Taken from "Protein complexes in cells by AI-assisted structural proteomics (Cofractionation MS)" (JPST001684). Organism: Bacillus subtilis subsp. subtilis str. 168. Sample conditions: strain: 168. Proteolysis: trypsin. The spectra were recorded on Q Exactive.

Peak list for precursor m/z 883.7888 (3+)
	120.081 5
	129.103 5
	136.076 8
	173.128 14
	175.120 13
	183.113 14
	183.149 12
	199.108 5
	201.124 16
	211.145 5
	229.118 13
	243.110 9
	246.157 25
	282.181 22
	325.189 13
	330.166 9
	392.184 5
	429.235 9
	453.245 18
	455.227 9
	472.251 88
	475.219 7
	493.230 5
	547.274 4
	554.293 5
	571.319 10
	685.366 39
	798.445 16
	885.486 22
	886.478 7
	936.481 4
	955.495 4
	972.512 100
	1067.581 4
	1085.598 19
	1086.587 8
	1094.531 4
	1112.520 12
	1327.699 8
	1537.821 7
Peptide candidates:
* VTVEYYGAQTPLNQLSSINVPEAR (0.99)
Modified residues: none
Chemical formula: C117H185N31O39
Error: -0.0 ppm
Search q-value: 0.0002
Neutral mass: 2648.345 Da
Stretches of unproven order: V1-T2, V3-E4, Y5-T10, P11-L12, N13-Q14, P21-E22
Interpreted peaks:
  175.12 y1
  246.16 y2
  472.25 y4
  571.32 y5
  685.37 y6
  798.45 y7
  885.49 y8
  972.51 y9
  1085.60 y10
  1327.70 y12
  1537.82 y14
  201.12 b2
  429.24 b4
  1112.52 b10
  455.23 y4-NH3
  554.29 y5-NH3
  955.50 y9-NH3
  1067.58 y10-H2O
  183.11 b2-H2O
  282.18 b3-H2O
  173.13 a2
  183.15 int PL-CO
  199.11 int TP
  211.15 int PL
  229.12 int VE
  243.11 int NQ
  325.19 int PLN
  330.17 int TVE
  392.18 int VEY
  453.25 int PLNQ
  493.23 int TVEY
  136.08 immonium Y